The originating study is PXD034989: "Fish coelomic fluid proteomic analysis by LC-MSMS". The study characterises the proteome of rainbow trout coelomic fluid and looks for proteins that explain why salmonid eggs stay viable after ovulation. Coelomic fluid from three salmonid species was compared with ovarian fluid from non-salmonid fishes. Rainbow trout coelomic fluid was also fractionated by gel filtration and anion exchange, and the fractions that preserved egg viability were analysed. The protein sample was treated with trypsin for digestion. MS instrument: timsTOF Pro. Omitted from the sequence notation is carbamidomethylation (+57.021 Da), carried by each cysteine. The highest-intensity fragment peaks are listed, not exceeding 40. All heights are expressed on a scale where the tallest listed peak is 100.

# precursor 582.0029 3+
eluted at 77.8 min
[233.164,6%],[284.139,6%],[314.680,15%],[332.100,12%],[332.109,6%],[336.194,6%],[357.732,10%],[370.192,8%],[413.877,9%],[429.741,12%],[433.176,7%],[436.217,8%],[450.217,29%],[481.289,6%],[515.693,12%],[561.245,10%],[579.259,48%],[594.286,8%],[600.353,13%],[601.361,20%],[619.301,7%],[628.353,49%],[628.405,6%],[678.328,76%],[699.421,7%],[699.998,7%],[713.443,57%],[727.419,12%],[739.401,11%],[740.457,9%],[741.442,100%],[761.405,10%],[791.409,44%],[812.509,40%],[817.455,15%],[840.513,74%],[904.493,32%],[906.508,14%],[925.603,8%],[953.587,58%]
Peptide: LNRPFLVLIVEDSTK
Confidence: 99%
Could also be: n/a
Molecular formula: C80H134N20O23
Theoretical neutral mass: 1742.9931 Da
Precursor mass error: -3.6 ppm
Intensity explained: 73%
Backbone bonds with an ion: 8 of 14
Assigned peaks:
m/z 314.680: b5(2+)
m/z 332.109: int EDS
m/z 450.217: y4
m/z 481.289: b4
m/z 561.245: y5-18
m/z 579.259: y5
m/z 628.353: b5
m/z 678.328: y6
m/z 713.443: a6
m/z 741.442: b6
m/z 791.409: y7
m/z 812.509: a7
m/z 840.513: b7
m/z 904.493: y8
m/z 953.587: b8